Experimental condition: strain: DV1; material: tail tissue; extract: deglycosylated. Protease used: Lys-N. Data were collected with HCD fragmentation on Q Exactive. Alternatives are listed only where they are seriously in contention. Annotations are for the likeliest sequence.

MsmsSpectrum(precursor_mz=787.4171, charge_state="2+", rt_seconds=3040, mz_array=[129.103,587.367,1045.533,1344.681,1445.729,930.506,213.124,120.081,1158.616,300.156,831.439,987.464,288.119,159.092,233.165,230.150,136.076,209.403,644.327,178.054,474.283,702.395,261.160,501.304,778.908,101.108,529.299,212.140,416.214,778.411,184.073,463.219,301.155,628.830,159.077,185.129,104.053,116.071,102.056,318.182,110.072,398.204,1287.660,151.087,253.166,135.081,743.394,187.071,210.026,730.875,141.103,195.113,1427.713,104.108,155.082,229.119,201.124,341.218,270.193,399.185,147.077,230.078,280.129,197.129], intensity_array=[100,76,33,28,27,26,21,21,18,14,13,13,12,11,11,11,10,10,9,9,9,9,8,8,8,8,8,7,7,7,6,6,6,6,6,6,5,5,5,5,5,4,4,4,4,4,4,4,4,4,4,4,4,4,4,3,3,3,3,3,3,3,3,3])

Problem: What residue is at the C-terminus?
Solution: L/I, leucine or isoleucine.

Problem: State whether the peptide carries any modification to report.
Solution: No, none to report.

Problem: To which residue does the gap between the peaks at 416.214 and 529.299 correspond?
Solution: Measured gap 113.085 versus residue mass 113.084: a match to leucine or isoleucine (L/I).

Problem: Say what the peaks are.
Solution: 318.182 y2 +WL, 474.283 y3 +R, 587.367 y4 +L, 702.395 y5 +D, 831.439 y6 +E, 930.506 y7 +V, 1045.533 y8 +D, 1158.616 y9 +I, 1287.660 y10 +E, 1344.681 y11 +G, 1445.729 y12 +T, 230.150 b2 +KT, 416.214 b4 +GE, 529.299 b5 +I, 644.327 b6 +D, 743.394 b7 +V, 987.464 b9 +ED, 628.830 b11++ +LR, 1427.713 y12-H2O, 212.140 b2-H2O, 213.124 b2-NH3, 398.204 b4-H2O, 399.185 b4-NH3, 101.108 a1, 501.304 a5, 778.411 prec-H2O++, 778.908 prec-NH3++, 159.077 TG internal, 187.071 GE internal, 201.124 ID-CO internal, 229.119 ID internal, 270.193 LR internal, 288.119 TGE internal, 300.156 GEI internal, 102.056 immonium E, 159.092 immonium W

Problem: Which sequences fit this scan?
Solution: KTGEIDVEDLRWL
Match probability: 99%

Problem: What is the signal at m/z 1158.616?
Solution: The peak at m/z 1158.616 belongs to y9, i.e. the last 9 residues (IDVEDLRWL), charge 1+.

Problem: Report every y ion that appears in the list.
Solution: y2, y3, y4, y5, y6, y7, y8, y9, y10, y11 and y12.

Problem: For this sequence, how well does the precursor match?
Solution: Error in ppm: +3.1 (calculated m/z 787.4147).